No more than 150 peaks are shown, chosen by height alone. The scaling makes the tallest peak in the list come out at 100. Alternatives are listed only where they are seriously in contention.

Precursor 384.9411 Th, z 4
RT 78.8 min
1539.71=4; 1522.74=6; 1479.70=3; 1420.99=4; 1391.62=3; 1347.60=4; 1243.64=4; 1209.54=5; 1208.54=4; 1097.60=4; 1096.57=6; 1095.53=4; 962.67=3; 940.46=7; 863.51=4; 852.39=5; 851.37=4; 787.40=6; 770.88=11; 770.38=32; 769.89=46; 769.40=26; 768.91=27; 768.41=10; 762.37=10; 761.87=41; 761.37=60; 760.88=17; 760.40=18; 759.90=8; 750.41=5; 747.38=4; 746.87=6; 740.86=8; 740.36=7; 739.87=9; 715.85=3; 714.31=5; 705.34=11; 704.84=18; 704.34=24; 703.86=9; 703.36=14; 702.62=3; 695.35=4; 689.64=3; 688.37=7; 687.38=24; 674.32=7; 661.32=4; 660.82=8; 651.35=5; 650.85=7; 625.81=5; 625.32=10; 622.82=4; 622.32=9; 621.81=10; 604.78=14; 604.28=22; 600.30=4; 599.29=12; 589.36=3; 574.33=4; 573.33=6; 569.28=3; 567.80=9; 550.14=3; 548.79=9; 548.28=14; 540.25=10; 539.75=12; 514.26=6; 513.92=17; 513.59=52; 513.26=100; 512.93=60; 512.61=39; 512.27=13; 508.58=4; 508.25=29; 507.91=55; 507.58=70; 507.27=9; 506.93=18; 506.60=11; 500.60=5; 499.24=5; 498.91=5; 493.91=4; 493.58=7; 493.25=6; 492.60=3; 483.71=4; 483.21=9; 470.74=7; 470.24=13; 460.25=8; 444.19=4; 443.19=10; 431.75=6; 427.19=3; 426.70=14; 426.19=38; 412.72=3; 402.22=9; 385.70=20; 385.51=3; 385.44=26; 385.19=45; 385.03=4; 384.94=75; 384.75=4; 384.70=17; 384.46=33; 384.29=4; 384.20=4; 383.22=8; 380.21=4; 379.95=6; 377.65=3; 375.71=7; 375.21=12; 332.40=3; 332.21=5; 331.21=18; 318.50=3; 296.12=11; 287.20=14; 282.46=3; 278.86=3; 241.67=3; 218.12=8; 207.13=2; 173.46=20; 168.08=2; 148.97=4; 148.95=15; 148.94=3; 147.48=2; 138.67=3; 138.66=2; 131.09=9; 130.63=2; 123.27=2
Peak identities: 131.09 is z1 +K, 218.12 is z2 +S, 331.21 is z3 +L, 460.25 is z4 +E, 573.33 is z5 +I, 687.38 is z6 +N, 412.72 is z7++ +H, 470.24 is z8++ +D, 548.28 is z9++ +R, 621.81 is z10++ +F, 703.36 is z11++ +Y, 296.12 is c2 +DY, 443.19 is c3 +F, 599.29 is c4 +R, 714.31 is c5 +D, 851.37 is c6 +H, 426.19 is c6++, 483.21 is c7++ +N, 539.75 is c8++ +I, 604.28 is c9++ +E, 660.82 is c10++ +L, 704.34 is c11++ +S, 1096.57 is z9+H, 1243.64 is z10+H, 384.94 is p++++, 332.21 is z3 iso1, 385.19 is p++++ iso1, 385.44 is p++++ iso2, 426.70 is c6++ iso1, 444.19 is c3 iso1, 470.74 is z8++ iso1, 483.71 is c7++ iso1, 540.25 is c8++ iso1, 548.79 is z9++ iso1, 574.33 is z5 iso1, 600.30 is c4 iso1, 604.78 is c9++ iso1, 661.32 is c10++ iso1, 703.86 is z11++ iso1, 704.84 is c11++ iso1, 705.34 is c11++ iso2
Candidate: DYFRDHNIELSK - confident, 99%
Mods: none; Chemical formula: C68H101N19O22; Monoisotopic mass: 1535.7369 Da; Protein's organism: Mus musculus; Neutral mass: 1535.735 Da; Residues the ladder does not order: none

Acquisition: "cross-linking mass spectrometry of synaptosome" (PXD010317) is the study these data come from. Sample origin: Mus musculus. Sample conditions: run type: fraction series; strain: C57BL/6; material: hippocampus; extract: synaptosome fraction; treatment: DSSO cross-linking; fraction: SCX fraction 19. The peptides come from proteins digested with trypsin. Instrument = LTQ Orbitrap Elite; fragmentation = ETD.